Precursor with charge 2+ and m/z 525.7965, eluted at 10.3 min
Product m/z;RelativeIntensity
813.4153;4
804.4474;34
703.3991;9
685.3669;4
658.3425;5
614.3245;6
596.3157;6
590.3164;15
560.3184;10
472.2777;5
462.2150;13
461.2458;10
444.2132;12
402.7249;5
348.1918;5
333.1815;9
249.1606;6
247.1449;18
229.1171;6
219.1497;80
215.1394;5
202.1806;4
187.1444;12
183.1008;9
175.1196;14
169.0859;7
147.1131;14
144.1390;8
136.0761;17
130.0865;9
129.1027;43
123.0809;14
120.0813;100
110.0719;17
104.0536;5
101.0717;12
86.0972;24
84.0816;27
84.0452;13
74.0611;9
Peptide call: FVTLKEGEK
Match probability: 99%
PTMs: none; Formula: C48H79N11O15; Theoretical neutral mass: 1049.5757 Da; Error: +2.6 ppm; Intensity explained: 74%; Observed mass: 1049.578 Da
Ions assigned:
m/z 74.0611: imm T
m/z 84.0452: imm E-H2O
m/z 84.0816: imm K-NH3
m/z 86.0972: imm L/I
m/z 120.0813: imm F
m/z 129.1027: y1-H2O+
m/z 130.0865: y1-NH3+
m/z 147.1131: y1+
m/z 187.1444: int. TL-CO
m/z 215.1394: int. TL
m/z 219.1497: a2+
m/z 247.1449: b2+
m/z 333.1815: y3+
m/z 348.1918: b3+
m/z 402.7249: y7++
m/z 444.2132: y4-H2O+
m/z 462.2150: y4+
m/z 472.2777: int. TLKE
m/z 590.3164: y5+
m/z 703.3991: y6+
m/z 804.4474: y7+

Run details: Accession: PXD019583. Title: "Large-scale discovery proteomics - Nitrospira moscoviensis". Source organism: Nitrospira moscoviensis. Sample conditions: strain: M-1; genome: NZ_CP011801.1; material: cells; medium: NOB mineral salts medium with nitrite; setting: membrane bioreactor, steady state; extract: membrane protein fraction (DDM solubilised). Digestion protease: trypsin. Mass spectrometer: Q Exactive.